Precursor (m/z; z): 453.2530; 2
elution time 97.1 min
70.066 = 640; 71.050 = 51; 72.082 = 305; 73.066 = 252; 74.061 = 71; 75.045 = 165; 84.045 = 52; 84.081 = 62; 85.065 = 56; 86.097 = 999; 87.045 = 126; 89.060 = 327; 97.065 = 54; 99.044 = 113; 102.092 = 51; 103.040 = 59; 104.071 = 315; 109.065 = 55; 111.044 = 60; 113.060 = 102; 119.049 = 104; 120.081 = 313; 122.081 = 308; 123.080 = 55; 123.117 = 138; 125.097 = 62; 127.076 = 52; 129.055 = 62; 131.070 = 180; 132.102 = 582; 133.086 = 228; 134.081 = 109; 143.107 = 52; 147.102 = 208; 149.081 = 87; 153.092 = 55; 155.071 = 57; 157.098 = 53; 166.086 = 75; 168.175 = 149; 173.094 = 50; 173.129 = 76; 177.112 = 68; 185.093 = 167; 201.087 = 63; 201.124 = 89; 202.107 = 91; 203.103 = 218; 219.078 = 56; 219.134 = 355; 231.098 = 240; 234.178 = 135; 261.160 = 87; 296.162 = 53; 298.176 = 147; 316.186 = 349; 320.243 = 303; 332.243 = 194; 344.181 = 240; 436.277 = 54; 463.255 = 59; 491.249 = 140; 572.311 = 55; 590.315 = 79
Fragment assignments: 86.097 (imm(L/I)), 70.066 (imm(P)), 132.102 (y1), 219.134 (y2), 316.186 (y3), 120.081 (imm(F)), 72.082 (imm(V)), 344.181 (b3), 231.098 (b2), 203.103 (a2), 185.093 (int PS), 298.176 (y3-H2O), 491.249 (b4), 201.124 (y2-H2O), 261.160 (int LF), 590.315 (b5), 74.061 (a1), 463.255 (a4), 572.311 (b5-H2O), 157.098 (int PS-CO), 84.045 (imm(E-H2O))
Top candidate: TELFVPSL
How sure: firm, 99%
Chemical formula: C43H68N8O13 | Precursor mass error: +1.0 ppm | Intensity explained: 51% | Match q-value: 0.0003 | Protein match: von Hippel-Lindau disease tumor suppressor (VHL, P40337) | Protein's organism: Homo sapiens | Observed mass: 904.491 Da | Stretches of unproven order: T1-E2

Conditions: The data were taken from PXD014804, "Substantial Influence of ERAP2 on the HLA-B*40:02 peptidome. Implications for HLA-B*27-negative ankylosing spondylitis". This sample is of Homo sapiens origin. Experimental condition: strain: HMy2.C1R transfected with HLA-B*40:02; material: B lymphoblastoid cells; extract: HLA class I-bound peptides (W6/32 immunoaffinity, acid elution). Protease: none. Instrument and fragmentation method: Q Exactive, HCD.